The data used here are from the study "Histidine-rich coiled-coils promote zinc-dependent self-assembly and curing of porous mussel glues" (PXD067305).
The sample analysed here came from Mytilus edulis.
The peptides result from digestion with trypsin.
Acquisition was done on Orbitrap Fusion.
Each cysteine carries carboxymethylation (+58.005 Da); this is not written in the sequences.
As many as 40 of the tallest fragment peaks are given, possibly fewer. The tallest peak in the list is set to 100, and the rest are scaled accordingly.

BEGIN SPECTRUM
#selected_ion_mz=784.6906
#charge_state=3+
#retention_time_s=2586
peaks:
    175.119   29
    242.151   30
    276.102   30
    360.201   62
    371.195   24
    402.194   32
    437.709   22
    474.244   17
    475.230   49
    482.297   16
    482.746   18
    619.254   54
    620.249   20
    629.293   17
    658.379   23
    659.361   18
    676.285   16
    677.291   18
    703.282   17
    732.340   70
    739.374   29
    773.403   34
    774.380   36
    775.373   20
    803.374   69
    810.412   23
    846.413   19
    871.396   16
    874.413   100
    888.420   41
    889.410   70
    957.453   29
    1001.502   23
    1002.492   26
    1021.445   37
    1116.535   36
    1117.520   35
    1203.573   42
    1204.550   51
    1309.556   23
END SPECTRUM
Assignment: RM(ox)EADIAAM(ox)QSDLDDALNGQR (0.99)
Calculated monoisotopic mass: 2351.0482 Da
Explained intensity: 64%
Cleavages seen: 13 of 20
Protein match: Paramyosin (MEDL_24660, A0A8S3RM96)
Location: 656-676
Order taken from the database: R1-D5, D15-L17, G19-Q20
Fragment matches: y1 (175.119) | y3 (360.201) | y4 (474.244) | y7 (773.403) | y8 (888.420) | y9 (1001.502) | y10 (1116.535) | y11 (1203.573) | b5 (619.254) | b6 (732.340) | b7 (803.374) | b7 2+ (402.194) | b8 (874.413) | b8 2+ (437.709) | b9 (1021.445) | b12 2+ (676.285) | y8-NH3 (871.396) | b7-CH4SO (739.374) | b8-CH4SO (810.412) | b9-CH4SO (957.453) | a8 (846.413) | internal M(ox)Q (276.102) | internal ADIA (371.195)